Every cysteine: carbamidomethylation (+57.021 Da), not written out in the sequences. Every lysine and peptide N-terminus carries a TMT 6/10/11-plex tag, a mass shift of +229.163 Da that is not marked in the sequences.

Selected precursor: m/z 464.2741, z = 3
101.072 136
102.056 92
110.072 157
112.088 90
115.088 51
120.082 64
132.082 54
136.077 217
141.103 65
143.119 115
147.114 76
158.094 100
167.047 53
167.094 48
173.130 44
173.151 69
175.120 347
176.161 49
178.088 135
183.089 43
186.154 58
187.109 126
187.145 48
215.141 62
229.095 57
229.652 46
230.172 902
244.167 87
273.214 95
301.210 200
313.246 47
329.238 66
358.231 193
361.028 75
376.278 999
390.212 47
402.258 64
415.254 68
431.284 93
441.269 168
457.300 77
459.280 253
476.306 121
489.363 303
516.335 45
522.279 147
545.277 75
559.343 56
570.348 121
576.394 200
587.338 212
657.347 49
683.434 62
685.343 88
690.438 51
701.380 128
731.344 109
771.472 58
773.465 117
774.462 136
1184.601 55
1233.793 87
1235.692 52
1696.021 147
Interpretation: AGTQNNSLK (99%)
Modifications: only the fixed ones; Calculated monoisotopic mass: 1389.7982 Da; Intensity explained: 48%; Protein: Cytochrome c (H16_A1120, Q0KCL0); Position in protein: 107-115; Species: Cupriavidus necator; Observed mass: 1389.800 Da
Fragment annotation: immonium Q at 101.072, tag ion at 230.172, a(1) at 273.214, b(1) at 301.210, b(2) at 358.231, y(1) at 376.278, a(3) at 431.284, b(3)-H2O at 441.269, b(3) at 459.280, y(2) at 489.363, a(4) at 559.343, y(3) at 576.394, b(4) at 587.338, y(4) at 690.438, b(5) at 701.380

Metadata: The specimen is from Cupriavidus necator H16. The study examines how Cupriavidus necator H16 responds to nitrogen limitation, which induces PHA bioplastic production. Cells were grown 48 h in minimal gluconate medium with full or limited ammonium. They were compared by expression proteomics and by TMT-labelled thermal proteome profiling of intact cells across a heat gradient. Sample details: strain: H16; material: cells. Proteolytic enzyme: trypsin. The mass spectrometer was Q Exactive. Peaks come from MaxQuant's processed lists, in which most multiply charged fragments are given as 1+.